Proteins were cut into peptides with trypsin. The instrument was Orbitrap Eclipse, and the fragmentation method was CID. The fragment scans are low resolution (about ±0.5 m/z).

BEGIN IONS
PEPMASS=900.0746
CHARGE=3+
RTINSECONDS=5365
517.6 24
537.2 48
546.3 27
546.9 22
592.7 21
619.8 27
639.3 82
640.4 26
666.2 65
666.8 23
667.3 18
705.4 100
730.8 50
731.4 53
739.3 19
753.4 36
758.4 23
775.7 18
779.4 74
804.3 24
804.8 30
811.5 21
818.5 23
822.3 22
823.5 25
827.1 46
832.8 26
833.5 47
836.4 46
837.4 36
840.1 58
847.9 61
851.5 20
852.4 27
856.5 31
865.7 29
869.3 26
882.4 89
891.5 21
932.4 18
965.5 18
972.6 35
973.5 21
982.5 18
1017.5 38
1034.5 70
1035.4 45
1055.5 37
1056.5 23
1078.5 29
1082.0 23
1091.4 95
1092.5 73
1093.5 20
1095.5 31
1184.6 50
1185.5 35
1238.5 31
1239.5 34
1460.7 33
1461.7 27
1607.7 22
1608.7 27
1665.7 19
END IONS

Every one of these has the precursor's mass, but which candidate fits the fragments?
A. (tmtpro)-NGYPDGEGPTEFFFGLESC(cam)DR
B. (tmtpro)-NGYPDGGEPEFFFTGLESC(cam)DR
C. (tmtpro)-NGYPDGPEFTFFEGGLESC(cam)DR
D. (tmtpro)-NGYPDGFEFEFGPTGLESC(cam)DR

Choose D, (tmtpro)-NGYPDGFEFEFGPTGLESC(cam)DR. The counts of b and y ions that match are 6 for A, 7 for B, 6 for C and 17 for D.

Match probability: 99%
Peak labels:
| m/z | ion |
|---|---|
| 517.6 | y9(2+) |
| 537.2 | y4 |
| 546.3 | y10(2+) |
| 619.8 | y11(2+) |
| 639.3 | b3 |
| 640.4 | b3 isotope |
| 666.2 | y5 |
| 730.8 | b10(2+) |
| 779.4 | y6 |
| 804.8 | b11(2+) |
| 822.3 | y14(2+) |
| 823.5 | a5 |
| 832.8 | b12(2+) |
| 836.4 | y7 |
| 851.5 | b5 |
| 891.5 | b6-NH3 |
| 932.4 | b14(2+) |
| 1017.5 | b16(2+) |
| 1034.5 | y9 |
| 1035.4 | y9 isotope |
| 1055.5 | b7 |
| 1056.5 | b7 isotope |
| 1082.0 | b17(2+) |
| 1091.4 | y10 |
| 1092.5 | y10 isotope |
| 1184.6 | b8 |
| 1185.5 | b8 isotope |
| 1238.5 | y11 |
| 1460.7 | b10 |
| 1461.7 | b10 isotope |
| 1607.7 | b11 |
| 1608.7 | b11 isotope |